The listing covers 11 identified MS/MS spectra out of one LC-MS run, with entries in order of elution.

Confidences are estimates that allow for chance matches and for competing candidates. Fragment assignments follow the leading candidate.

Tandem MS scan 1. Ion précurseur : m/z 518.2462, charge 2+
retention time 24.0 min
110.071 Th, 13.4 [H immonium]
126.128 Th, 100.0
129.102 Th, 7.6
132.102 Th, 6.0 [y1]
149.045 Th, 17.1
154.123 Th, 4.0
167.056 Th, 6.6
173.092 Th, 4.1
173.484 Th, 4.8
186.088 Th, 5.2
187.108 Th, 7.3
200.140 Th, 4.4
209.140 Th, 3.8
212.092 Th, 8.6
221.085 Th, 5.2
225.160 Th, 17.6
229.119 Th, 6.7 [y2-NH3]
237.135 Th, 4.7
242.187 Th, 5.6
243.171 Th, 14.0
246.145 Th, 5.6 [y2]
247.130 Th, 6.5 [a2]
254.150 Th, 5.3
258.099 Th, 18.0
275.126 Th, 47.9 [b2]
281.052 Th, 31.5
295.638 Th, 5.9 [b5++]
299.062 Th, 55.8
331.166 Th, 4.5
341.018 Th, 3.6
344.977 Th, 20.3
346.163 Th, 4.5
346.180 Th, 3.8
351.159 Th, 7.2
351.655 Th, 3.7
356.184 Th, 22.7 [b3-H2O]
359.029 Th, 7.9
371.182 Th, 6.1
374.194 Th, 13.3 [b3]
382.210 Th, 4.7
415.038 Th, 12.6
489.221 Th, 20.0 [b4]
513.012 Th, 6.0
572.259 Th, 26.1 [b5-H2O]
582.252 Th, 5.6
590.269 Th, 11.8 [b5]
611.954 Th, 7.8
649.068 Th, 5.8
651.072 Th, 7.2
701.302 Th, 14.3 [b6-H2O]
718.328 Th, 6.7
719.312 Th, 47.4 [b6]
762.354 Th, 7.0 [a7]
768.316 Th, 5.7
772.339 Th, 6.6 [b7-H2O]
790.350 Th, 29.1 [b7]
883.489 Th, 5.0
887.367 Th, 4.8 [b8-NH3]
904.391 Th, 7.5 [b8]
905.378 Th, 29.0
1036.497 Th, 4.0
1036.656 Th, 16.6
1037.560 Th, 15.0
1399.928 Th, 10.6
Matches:
1. HHVDTEANI, very strong
Mods: none
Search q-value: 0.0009

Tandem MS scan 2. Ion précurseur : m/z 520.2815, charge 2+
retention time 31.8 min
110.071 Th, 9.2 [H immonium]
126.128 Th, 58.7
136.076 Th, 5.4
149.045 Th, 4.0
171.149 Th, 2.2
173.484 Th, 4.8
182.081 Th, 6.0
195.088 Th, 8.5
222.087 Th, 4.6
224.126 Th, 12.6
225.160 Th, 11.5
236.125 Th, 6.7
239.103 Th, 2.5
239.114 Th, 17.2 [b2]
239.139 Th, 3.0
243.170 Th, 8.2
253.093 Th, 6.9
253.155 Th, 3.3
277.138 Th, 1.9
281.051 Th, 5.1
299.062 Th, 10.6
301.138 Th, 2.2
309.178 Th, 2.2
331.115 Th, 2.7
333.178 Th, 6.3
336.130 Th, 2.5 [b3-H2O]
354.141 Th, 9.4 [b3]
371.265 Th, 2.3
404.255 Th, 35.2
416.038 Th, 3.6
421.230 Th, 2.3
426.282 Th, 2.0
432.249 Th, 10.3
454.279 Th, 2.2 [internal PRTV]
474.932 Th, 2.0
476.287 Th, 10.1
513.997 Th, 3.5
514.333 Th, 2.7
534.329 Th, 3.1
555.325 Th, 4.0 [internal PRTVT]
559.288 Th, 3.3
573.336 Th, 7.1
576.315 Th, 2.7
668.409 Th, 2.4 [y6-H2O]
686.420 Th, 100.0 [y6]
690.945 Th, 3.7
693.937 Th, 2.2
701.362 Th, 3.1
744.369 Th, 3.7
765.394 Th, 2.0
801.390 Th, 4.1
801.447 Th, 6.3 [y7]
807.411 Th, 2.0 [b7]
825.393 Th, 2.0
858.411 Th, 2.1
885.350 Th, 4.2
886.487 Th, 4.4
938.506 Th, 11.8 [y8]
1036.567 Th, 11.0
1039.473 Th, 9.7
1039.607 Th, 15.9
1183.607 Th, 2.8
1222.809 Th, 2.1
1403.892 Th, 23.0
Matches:
1. THDPRTVTL, very strong
Mods: none
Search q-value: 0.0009

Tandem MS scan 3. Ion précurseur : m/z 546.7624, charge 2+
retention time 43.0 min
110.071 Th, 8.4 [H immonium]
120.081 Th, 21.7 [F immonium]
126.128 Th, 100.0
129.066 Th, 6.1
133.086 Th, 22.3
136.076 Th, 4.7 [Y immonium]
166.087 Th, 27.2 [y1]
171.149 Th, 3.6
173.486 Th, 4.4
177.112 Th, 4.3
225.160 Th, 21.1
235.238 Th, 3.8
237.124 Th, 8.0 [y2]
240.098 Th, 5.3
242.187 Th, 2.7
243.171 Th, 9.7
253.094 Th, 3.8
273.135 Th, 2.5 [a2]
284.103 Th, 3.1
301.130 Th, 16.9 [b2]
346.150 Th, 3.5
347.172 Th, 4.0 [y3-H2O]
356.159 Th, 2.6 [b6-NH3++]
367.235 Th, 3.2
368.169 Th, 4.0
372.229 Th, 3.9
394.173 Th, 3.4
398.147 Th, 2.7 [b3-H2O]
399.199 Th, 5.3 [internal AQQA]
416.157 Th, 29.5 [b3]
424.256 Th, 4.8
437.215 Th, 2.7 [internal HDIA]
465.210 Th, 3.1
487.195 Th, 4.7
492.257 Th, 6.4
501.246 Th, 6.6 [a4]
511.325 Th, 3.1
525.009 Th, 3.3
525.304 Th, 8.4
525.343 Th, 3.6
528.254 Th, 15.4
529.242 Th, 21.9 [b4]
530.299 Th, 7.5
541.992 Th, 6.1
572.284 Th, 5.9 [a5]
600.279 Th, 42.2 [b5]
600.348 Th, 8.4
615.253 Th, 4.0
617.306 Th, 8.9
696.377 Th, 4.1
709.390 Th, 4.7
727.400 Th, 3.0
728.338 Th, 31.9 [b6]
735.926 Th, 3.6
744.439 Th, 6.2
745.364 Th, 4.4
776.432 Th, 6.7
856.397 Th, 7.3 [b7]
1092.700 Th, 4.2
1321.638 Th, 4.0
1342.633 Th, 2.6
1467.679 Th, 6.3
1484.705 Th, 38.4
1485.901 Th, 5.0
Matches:
1. YHDIAQQAF, very strong
Mods: none
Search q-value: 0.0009

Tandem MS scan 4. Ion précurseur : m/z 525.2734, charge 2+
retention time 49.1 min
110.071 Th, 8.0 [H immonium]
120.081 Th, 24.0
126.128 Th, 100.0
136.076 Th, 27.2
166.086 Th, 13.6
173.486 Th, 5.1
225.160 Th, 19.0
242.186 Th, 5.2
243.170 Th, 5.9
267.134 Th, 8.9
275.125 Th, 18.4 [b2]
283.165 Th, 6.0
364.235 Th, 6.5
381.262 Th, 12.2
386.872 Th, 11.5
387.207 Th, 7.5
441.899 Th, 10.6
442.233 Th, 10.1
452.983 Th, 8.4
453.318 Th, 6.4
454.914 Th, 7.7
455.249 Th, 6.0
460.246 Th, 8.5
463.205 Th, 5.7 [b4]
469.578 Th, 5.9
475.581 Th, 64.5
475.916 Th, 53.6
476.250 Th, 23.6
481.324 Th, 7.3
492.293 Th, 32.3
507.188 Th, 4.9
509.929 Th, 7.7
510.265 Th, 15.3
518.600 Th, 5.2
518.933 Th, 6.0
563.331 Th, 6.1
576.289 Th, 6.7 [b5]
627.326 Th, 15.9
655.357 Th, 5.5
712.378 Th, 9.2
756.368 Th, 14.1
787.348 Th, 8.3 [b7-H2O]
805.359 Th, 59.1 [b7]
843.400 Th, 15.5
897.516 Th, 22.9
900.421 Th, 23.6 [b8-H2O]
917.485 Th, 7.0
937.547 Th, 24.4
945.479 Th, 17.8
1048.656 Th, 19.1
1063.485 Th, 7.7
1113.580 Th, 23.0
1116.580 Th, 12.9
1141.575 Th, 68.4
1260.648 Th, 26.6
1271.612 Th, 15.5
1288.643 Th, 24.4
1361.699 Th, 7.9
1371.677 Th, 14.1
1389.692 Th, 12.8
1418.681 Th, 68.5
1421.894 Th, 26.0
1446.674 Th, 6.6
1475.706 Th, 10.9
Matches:
1. HHTSINDLL, strong
Mods: none
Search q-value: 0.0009

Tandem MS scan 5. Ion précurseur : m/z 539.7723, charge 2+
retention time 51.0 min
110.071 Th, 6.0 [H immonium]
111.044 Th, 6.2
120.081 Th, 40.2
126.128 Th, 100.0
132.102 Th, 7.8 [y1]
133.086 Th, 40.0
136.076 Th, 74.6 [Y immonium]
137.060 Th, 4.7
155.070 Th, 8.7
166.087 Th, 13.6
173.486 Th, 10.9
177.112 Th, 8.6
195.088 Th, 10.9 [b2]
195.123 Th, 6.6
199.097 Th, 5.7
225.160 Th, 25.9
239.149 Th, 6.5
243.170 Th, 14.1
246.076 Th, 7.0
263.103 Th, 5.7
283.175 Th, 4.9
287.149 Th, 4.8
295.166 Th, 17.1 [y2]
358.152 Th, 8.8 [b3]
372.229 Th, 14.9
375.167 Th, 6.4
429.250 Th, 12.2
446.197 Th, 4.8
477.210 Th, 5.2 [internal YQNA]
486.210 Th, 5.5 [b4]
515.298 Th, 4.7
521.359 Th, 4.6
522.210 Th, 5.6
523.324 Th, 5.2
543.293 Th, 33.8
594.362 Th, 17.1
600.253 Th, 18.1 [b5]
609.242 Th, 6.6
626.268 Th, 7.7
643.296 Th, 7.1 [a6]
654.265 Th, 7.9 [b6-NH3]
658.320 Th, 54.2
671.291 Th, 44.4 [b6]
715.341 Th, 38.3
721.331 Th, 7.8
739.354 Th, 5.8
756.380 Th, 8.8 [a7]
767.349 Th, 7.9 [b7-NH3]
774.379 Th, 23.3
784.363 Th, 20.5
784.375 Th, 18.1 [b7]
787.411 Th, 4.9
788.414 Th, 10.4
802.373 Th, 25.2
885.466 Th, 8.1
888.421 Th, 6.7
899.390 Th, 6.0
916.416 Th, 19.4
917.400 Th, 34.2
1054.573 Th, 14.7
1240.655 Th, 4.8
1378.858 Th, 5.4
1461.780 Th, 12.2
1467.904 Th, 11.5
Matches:
1. GHYQNALYL, very strong
Mods: none
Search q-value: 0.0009

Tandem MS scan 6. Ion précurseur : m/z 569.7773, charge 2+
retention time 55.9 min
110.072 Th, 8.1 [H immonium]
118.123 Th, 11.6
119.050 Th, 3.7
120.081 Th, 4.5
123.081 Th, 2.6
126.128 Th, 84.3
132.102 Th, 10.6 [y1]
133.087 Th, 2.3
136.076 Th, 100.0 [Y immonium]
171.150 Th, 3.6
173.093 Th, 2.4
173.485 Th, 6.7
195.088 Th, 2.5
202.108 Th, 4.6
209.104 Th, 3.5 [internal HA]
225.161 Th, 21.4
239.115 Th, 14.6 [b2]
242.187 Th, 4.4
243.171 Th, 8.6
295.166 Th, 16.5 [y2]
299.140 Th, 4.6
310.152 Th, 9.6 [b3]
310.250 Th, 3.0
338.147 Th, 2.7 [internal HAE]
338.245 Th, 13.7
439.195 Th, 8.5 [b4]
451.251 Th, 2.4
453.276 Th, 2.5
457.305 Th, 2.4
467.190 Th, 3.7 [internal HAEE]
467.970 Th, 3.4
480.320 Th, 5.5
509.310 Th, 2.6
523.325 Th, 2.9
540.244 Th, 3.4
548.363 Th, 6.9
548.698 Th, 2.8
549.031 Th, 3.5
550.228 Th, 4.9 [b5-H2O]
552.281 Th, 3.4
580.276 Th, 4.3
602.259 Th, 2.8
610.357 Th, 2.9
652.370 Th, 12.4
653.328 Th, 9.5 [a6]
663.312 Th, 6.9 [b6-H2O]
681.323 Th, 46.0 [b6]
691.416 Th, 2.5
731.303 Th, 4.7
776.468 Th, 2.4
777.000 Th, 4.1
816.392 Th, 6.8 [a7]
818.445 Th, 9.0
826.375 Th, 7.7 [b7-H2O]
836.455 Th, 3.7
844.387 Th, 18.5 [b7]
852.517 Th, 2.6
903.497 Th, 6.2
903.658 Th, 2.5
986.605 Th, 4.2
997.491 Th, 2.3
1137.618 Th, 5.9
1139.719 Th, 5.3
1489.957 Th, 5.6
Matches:
1. THAEELYYL, very strong
Mods: none
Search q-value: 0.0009

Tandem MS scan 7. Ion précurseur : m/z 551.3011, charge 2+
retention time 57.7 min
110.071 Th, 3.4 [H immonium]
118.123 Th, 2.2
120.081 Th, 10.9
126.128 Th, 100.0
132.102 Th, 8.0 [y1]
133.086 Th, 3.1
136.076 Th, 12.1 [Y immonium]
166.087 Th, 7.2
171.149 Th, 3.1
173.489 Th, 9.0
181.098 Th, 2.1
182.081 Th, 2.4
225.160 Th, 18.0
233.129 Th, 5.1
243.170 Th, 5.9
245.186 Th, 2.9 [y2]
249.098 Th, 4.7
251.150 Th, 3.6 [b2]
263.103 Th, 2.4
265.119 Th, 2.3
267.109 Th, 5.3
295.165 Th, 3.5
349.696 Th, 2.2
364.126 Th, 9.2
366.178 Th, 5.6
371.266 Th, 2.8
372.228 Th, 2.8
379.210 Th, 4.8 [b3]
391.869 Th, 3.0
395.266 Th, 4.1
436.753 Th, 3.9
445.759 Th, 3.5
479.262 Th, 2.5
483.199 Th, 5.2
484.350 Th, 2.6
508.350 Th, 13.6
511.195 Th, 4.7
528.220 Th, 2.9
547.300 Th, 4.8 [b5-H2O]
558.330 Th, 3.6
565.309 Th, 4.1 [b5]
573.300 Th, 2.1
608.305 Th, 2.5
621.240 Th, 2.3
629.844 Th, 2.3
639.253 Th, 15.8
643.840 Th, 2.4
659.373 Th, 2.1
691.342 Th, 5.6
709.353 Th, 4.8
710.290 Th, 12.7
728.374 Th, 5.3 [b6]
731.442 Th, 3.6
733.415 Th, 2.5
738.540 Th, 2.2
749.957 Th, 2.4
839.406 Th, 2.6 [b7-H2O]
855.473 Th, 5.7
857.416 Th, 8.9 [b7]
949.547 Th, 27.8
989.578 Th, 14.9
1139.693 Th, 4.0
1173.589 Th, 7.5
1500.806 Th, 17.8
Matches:
1. IHQSVYELI, strong
Mods: none
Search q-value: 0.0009
Likely co-fragmented peptide: EHVLETINF/2 at m/z 551.28, with y1 166.087, b2 267.109, b3 366.178, b4 479.262, b5 608.305, b6 709.353

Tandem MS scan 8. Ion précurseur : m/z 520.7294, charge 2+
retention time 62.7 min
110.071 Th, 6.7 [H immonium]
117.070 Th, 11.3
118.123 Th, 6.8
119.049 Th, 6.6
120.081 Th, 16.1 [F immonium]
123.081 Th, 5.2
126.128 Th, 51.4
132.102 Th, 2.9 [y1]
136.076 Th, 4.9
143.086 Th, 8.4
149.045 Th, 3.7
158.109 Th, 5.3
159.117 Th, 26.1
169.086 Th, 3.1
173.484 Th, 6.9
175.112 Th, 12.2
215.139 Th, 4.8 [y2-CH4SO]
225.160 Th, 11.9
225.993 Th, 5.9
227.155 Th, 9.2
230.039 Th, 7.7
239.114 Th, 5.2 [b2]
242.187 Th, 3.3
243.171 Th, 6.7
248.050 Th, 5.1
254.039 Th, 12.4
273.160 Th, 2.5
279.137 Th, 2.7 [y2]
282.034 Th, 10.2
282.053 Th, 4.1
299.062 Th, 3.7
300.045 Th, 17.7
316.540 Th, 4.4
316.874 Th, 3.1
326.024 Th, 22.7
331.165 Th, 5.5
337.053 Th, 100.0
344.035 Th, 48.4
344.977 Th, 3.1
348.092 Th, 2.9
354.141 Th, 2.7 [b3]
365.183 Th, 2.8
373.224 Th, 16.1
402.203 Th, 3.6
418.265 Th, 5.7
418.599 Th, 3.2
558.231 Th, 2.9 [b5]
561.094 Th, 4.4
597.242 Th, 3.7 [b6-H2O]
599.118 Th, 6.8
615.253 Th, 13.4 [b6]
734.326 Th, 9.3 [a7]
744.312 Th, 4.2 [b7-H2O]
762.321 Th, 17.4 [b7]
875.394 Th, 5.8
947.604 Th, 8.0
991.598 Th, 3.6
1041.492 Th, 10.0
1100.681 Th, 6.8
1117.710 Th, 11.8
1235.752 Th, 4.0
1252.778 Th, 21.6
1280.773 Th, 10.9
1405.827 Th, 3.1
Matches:
1. THDGFGFM(ox)L, strong
Mods: oxidation on M8
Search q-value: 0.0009

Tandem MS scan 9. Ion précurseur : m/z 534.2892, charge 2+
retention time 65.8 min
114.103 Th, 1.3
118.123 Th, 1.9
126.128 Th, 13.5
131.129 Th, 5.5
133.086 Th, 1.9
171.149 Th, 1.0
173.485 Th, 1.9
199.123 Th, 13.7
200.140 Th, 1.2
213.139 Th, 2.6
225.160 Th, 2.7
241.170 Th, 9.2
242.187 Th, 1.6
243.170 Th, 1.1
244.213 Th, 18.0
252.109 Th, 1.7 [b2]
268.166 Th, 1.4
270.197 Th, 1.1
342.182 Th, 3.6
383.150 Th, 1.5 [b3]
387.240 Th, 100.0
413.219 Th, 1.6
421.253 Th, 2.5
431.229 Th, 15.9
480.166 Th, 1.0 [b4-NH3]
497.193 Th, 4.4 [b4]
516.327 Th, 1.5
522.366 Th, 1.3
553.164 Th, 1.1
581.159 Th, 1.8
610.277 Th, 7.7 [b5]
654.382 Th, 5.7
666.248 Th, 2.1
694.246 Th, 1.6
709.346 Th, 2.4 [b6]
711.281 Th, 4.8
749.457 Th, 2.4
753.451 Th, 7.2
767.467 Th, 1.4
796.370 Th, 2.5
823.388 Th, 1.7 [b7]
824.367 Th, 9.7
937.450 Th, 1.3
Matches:
1. NHMNIVNLL, strong
Mods: none
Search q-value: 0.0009

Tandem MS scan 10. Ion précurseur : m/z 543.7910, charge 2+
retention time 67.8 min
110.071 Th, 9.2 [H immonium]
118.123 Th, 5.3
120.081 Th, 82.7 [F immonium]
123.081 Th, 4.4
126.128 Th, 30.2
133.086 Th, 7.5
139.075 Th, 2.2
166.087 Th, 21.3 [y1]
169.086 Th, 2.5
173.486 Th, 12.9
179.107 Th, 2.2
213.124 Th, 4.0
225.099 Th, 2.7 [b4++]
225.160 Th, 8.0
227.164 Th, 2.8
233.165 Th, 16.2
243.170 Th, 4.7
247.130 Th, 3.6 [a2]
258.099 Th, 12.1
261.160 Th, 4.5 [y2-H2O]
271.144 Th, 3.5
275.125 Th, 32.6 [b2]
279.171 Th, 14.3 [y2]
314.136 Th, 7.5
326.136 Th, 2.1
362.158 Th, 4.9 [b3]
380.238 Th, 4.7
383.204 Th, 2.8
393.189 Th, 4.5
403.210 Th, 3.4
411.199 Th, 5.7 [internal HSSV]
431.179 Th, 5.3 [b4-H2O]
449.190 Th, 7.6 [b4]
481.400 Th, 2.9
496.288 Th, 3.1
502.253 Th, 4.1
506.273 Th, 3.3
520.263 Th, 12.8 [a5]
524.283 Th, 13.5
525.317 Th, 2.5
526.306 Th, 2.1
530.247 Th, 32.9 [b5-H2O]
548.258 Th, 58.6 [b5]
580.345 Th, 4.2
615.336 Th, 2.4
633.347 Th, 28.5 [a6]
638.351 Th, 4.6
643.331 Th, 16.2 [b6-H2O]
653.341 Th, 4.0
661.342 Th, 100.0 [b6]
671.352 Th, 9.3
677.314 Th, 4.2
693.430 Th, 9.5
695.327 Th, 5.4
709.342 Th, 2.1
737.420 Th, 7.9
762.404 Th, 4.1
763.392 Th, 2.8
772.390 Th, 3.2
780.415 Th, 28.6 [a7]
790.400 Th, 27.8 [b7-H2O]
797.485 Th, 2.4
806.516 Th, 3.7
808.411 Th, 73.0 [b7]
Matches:
1. HHSSVIFIF, very strong
Mods: none
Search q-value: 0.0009

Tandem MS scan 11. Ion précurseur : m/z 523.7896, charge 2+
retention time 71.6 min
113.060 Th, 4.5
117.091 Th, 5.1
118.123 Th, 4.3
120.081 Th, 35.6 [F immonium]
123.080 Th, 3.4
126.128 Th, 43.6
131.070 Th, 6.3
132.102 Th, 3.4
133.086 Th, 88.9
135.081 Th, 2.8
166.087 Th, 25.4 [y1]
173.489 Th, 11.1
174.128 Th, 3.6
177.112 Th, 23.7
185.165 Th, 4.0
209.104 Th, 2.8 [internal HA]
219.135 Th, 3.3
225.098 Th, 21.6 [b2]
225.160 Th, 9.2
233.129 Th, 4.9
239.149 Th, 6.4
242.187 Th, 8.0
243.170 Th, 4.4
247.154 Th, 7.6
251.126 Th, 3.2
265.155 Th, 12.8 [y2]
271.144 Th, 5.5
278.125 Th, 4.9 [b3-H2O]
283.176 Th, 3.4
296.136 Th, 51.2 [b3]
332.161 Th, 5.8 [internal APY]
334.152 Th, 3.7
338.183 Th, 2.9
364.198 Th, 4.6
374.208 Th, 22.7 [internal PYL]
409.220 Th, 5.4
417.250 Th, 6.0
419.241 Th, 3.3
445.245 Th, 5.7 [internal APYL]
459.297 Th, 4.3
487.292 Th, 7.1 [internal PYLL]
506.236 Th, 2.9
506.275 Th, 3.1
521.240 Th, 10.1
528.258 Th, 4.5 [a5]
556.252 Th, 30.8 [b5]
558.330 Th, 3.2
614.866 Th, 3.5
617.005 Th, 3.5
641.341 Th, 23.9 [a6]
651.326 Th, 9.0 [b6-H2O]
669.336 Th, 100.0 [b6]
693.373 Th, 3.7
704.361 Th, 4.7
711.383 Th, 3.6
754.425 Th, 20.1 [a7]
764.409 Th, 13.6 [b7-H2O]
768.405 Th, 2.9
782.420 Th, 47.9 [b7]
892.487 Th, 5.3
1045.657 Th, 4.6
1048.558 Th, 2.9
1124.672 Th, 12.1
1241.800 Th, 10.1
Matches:
1. SHAPYLLVF, very strong
Mods: none
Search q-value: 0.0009

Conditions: The sample analysed here came from Homo sapiens. Conditions of this sample: material: primary breast tumour tissue; clinical group: breast cancer; treatment: none (no chemotherapy before resection); extract: MHC class I-associated peptides. Digestion protocol: none (no protease). The mass spectrometer was Orbitrap Fusion.